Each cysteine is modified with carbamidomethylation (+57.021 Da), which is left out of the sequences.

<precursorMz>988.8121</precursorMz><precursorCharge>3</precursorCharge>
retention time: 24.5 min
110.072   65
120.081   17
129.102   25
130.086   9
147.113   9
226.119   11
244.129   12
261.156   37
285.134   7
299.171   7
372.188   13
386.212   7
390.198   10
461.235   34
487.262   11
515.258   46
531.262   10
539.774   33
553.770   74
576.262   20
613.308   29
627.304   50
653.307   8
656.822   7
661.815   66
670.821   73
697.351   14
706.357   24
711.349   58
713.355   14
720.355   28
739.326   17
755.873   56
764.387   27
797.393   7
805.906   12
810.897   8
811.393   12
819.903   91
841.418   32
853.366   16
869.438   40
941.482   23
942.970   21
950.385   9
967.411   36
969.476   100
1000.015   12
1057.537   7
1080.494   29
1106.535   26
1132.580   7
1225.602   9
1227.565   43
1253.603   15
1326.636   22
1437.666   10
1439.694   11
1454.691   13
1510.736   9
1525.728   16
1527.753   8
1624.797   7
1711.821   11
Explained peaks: 147.113 is y1 +K, 261.156 is y2 +N, 390.198 is y3 +E, 461.235 is y4 +A, 576.262 is y5 +D, 739.326 is y6 +Y, 853.366 is y7 +N, 967.411 is y8 +N, 1080.494 is y9 +L, 1227.565 is y10 +F, 1326.636 is y11 +V, 1454.691 is y12 +Q, 1525.728 is y13 +A, 1624.797 is y14 +V, 1711.821 is y15 +S, 386.212 is b3 +RTQ, 515.258 is b4 +E, 713.355 is b6 +PT, 841.418 is b7 +Q, 969.476 is b8 +Q, 1106.535 is b9 +H, 553.770 is b9^2, 1253.603 is b10 +F, 627.304 is b10^2, 670.821 is b11^2 +S, 1439.694 is b12 +V, 720.355 is b12^2, 1510.736 is b13 +A, 755.873 is b13^2, 819.903 is b14^2 +Q, 869.438 is b15^2 +V, 942.970 is b16^2 +F, 129.102 is y1-18, 130.086 is y1-17, 244.129 is y2-17, 372.188 is y3-18, 950.385 is y8-17, 1437.666 is y12-17, 661.815 is b11-18^2, 711.349 is b12-18^2, 810.897 is b14-18^2, 811.393 is b14-17^2, 487.262 is a4, 941.482 is a8, 1225.602 is a10, 285.134 is int HF, 299.171 is int VAQ, 110.072 is immonium H, 120.081 is immonium F
Shortlist:
1) RTQEPTQQHFSVAQVFLNNYDAENK: 99%
Mods: none
Elemental formula: C129H194N38O43
Monoisotopic mass: 2963.4162 Da
Error: -0.6 ppm
Bonds covered: 21 of 24
Protein: Myeloblastin (PRTN3, P24158)
Position in protein: 91-115
Specificity: one end was not made by the enzyme
Order not shown by the fragments: R1-Q3, P5-T6

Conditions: The analysed material came from Homo sapiens. Experimental condition: material: sputum. Proteins were cut into peptides with trypsin. These spectra were measured on Q Exactive HF.